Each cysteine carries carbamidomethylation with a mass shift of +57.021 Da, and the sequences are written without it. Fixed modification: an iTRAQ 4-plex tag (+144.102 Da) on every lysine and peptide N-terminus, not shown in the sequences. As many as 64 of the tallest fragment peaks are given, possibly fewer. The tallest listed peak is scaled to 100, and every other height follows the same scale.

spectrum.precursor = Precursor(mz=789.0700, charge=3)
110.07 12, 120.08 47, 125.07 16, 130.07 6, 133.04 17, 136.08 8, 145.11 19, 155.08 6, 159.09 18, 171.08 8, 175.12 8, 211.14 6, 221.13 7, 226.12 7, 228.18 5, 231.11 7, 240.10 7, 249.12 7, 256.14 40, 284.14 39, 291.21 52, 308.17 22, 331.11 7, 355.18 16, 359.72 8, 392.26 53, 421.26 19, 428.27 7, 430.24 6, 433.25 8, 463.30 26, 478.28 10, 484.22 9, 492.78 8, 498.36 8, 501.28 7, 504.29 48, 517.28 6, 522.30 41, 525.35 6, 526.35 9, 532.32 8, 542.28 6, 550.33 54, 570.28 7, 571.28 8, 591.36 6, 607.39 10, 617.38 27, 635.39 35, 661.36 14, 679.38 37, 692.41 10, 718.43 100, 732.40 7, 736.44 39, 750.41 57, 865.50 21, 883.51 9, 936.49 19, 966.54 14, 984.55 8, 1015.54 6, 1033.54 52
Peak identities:
291.21	y1
392.26	y2
463.30	y3
550.33	y4
679.38	y5
750.41	y6
936.49	y7
1033.54	y8
517.28	y8^2+
308.17	b1
421.26	b2
522.30	b3
635.39	b4
736.44	b5
883.51	b6
984.55	b7
532.32	y4-H2O
661.36	y5-H2O
732.40	y6-H2O
1015.54	y8-H2O
504.29	b3-H2O
617.38	b4-H2O
718.43	b5-H2O
865.50	b6-H2O
966.54	b7-H2O
607.39	a4
221.13	internal-TF-CO
231.11	internal-TF-H2O
249.12	internal-TF
256.14	internal-PW-CO
284.14	internal-PW
355.18	internal-PWA
484.22	internal-PWAE
120.08	imm F
133.04	imm C(cam)
136.08	imm Y
159.09	imm W
145.11	cleaved tag
Suggested sequence: YLTLTFTCSTPWAESATK - firm, 99%
Molecular formula: C102[13C]6H165N23[15N]2O32S | Theoretical neutral mass: 2364.1915 Da | Error: -1.4 ppm | Explained intensity: 83% | Backbone bonds with an ion: 15 of 17 | From protein: Dipeptidase 3 (Dpep3, Q9DA79)

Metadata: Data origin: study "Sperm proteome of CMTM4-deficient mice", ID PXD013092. The sample material stems from Mus musculus. Digest: trypsin. Which instrument? Q Exactive.